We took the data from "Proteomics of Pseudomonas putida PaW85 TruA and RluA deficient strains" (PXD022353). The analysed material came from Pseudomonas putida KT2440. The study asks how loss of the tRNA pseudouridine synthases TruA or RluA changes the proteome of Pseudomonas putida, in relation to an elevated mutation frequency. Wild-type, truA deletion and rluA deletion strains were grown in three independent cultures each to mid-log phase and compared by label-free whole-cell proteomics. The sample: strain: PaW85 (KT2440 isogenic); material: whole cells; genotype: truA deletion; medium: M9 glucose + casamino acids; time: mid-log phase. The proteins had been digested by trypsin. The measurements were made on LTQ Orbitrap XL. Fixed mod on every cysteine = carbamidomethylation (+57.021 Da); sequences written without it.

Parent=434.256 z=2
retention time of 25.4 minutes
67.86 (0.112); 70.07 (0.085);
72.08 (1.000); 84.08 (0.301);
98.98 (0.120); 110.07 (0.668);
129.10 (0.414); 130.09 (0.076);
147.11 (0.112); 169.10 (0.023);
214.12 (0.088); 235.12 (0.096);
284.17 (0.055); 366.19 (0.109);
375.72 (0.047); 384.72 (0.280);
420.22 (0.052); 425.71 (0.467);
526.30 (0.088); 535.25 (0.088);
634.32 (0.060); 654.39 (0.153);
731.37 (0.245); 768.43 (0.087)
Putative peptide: VNKELHK (very high)
Elemental formula: C38H66N12O11 | Matched intensity: 70% | Bond coverage: 5 of 6 | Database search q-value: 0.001 | Protein's organism: Pseudomonas putida | Observed mass: 866.497 Da | Peptide ends: one end was not made by the enzyme
Fragment matches:
72.08,immonium V
84.08,immonium K-NH3
110.07,immonium H
129.10,y1-H2O
130.09,y1-NH3
147.11,y1
214.12,b2
284.17,y2
375.72,y6-H2O++
384.72,y6++
526.30,y4
654.39,y5
768.43,y6